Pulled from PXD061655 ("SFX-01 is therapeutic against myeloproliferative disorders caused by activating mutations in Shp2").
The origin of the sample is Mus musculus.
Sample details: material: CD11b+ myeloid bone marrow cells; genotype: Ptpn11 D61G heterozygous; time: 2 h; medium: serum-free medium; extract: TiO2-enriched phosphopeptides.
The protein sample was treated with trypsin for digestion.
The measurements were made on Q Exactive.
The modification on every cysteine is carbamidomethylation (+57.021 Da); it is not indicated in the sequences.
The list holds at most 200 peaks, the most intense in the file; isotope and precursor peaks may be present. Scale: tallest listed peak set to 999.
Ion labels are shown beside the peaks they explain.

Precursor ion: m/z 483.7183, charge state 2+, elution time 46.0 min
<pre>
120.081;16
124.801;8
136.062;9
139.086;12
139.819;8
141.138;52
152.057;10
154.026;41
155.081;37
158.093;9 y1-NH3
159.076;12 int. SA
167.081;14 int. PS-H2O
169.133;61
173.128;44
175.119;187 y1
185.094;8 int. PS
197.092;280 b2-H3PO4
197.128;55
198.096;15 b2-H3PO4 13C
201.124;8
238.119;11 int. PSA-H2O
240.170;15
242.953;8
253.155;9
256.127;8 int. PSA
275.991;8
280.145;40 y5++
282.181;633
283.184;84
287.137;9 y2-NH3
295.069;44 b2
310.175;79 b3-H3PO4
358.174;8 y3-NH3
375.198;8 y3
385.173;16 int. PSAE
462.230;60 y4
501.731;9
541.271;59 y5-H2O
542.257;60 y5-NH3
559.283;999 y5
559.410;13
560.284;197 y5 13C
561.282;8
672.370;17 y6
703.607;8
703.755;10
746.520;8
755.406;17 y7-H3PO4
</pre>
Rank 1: [+42.0106]-AT[+79.9663]LPSAER - 0.99
Monoisotopic mass: 965.4219 Da | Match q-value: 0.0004 | Protein: Dedicator of cytokinesis protein 8 (Dock8, Q8C147) | Protein positions: 2-9 | Species: Mus musculus